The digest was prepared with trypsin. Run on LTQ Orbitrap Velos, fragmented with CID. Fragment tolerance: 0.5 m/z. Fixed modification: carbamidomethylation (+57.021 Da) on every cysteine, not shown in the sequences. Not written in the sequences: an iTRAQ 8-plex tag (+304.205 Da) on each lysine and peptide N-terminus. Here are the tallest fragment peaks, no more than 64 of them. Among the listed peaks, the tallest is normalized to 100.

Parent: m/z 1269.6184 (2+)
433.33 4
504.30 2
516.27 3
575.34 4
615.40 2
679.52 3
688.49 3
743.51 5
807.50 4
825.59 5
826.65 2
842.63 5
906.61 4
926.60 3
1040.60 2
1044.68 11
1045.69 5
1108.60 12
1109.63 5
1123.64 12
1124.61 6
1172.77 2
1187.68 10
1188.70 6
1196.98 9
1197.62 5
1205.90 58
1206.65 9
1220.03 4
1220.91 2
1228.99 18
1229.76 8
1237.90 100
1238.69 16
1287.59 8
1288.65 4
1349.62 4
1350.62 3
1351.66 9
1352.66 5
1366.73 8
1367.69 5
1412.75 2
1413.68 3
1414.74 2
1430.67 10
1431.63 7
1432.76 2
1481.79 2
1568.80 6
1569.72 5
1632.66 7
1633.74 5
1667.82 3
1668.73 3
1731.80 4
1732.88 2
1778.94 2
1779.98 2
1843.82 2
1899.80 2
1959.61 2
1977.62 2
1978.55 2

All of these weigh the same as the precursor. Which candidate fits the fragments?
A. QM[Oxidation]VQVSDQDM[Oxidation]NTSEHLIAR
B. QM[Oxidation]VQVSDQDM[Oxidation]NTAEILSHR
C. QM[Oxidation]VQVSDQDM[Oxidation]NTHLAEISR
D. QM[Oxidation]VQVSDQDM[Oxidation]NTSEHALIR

C, that is, QM[Oxidation]VQVSDQDM[Oxidation]NTHLAEISR. For the b and y ions, the match counts are 13 for A, 13 for B, 16 for C and 13 for D.

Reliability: 0.99
Fragment assignments: 1108.60 b7 | 1044.68 y18-H2O(2+) | 1187.68 y10 | 1430.67 y12 | 1351.66 b9 | 1632.66 y14 | 1431.63 y12+i | 1188.70 y10+i | 1109.63 b7+i | 1352.66 b9+i | 825.59 y7 | 1633.74 y14+i | 433.33 b1 | 906.61 b5 | 575.34 y5 | 1731.80 y15 | 1413.68 y12-NH3 | 679.52 b3 | 688.49 y6 | 926.60 y8 | 1732.88 y15+i | 1414.74 y12-NH3+i | 826.65 y7+i | 504.30 y4 | 1040.60 y9 | 1412.75 y12-H2O